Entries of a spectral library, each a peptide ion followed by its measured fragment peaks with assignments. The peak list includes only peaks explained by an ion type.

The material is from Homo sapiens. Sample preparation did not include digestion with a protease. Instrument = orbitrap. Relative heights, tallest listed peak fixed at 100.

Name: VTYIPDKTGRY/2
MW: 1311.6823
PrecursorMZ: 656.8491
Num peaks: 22
136.08 38 imm. Y
173.13 5 a2
183.11 5 b2-H2O
201.12 6 b2
213.09 1 int PD
237.12 3 int TY-CO
249.16 9 int YI-CO
265.12 6 int TY
277.16 1 int YI
341.18 2 int PDK
346.18 38 b3-H2O
364.19 7 b3
378.20 1 int TYI
496.25 3 y4
624.35 16 y5
739.38 4 y6
818.42 2 y7-H2O
819.40 6 y7-NH3
836.43 100 y7
949.51 11 y8
1112.58 8 y9
1213.63 5 y10
Reliability: 99%

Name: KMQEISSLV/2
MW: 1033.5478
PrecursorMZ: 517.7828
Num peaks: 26
72.08 37 imm. V
84.05 3 imm. E-H2O
84.08 18 imm. K-NH3
86.10 100 imm. L/I
101.07 3 imm. Q
102.06 2 imm. E
118.09 35 y1
173.13 10 int IS-CO
201.12 6 int IS
231.17 10 y2
258.11 3 int QE
260.11 2 int MQ
371.19 5 int QEI
388.20 2 b3
389.15 5 int MQE
602.33 4 a5
612.31 3 b5-H2O
613.30 2 b5-NH3
630.33 10 b5
699.35 7 b6-H2O
717.36 4 b6
776.40 2 a7
786.38 13 b7-H2O
804.40 14 b7
899.46 2 b8-H2O
917.47 3 b8
Reliability: 99%

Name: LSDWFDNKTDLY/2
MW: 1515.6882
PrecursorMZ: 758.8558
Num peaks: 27
120.08 50 imm. F
136.08 86 imm. Y
159.09 100 imm. W
173.13 42 a2
182.08 74 y1
183.11 15 b2-H2O
201.12 41 b2
217.08 12 int TD
243.15 18 int NK
274.12 45 int DW-CO
295.17 34 y2
298.14 34 b3-H2O
302.11 22 int DW
316.15 43 b3
330.17 13 int TDL
377.14 11 int FDN
389.15 22 int SDW
459.22 17 int DNKT
505.24 11 int FDNK
639.34 20 y5
649.31 13 b5
753.38 21 y6
868.41 41 y7
1015.47 34 y8
1107.50 17 b9
1222.54 57 b10
1403.63 23 y11
Reliability: 99%

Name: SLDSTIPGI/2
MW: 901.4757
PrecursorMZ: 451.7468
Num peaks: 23
70.07 79 imm. P
74.06 2 imm. T
86.10 69 imm. L/I
127.09 7 int PG-CO
132.10 17 y1
155.08 34 int PG
173.13 55 a2
187.14 2 int TI-CO
189.12 12 y2
197.13 3 int TI-H2O
201.12 19 b2
203.07 3 int DS
215.14 3 int TI
229.12 3 int LD
286.10 11 int DST-H2O
286.18 100 y3
298.14 5 b3-H2O
304.12 3 int DST
316.15 25 b3
385.17 3 b4-H2O
399.26 2 y4
403.18 2 b4
486.22 11 b5-H2O
Reliability: 99%

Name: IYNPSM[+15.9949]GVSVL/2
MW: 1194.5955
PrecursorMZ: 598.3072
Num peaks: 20
86.10 100 imm. L/I
132.10 40 y1
136.08 45 imm. Y
231.17 18 y2
249.16 45 a2
277.16 29 b2
304.13 6 int M[+15.9949]GV
332.13 11 int PSM[+15.9949]
389.15 15 int PSM[+15.9949]G
391.20 17 b3
446.17 5 int NPSM[+15.9949]
488.22 24 int PSM[+15.9949]GV
575.25 10 int PSM[+15.9949]GVS
715.34 5 b7-CH4SO
722.32 12 b6
779.34 18 b7
850.41 5 a8
878.41 12 b8
947.43 14 b9-H2O
965.44 10 b9
Reliability: 99%